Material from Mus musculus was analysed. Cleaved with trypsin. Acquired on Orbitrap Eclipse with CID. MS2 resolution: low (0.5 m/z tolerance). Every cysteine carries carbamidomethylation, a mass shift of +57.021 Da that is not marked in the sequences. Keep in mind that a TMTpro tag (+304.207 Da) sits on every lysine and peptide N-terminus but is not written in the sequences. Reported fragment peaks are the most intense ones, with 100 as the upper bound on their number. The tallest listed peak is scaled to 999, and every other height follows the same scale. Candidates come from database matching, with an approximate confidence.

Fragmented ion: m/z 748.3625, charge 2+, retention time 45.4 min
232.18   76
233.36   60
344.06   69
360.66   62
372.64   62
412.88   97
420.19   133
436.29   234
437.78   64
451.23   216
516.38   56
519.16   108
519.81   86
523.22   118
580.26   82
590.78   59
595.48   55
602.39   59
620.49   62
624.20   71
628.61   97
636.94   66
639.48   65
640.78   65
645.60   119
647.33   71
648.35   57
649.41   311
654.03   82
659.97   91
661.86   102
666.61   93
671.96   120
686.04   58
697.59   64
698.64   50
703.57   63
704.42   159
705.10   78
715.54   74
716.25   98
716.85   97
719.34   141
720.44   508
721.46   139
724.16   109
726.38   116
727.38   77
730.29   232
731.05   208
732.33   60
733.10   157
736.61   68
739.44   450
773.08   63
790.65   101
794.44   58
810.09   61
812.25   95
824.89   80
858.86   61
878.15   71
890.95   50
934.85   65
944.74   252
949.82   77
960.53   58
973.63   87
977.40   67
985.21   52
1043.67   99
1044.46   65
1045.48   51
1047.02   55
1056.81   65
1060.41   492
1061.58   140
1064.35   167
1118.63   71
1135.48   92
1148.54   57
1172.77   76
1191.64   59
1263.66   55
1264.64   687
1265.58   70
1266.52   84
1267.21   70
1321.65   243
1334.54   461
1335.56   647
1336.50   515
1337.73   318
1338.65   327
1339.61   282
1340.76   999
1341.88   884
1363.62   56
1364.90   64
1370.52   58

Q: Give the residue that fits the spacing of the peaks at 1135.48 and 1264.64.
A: gap=129.16; residue=glutamate (E); residue mass=129.04

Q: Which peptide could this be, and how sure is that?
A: MSYSGFSAEGR [near certain, 99%]

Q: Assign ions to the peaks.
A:
  1264.64 b9
  1060.41 y10
  739.44 p-H2O 2+
  1321.65 b10
  436.29 b1
  1061.58 y10 iso1
  523.22 b2
  519.16 y5
  1135.48 b8
  232.18 y2
  1265.58 b9 iso1
  977.40 b6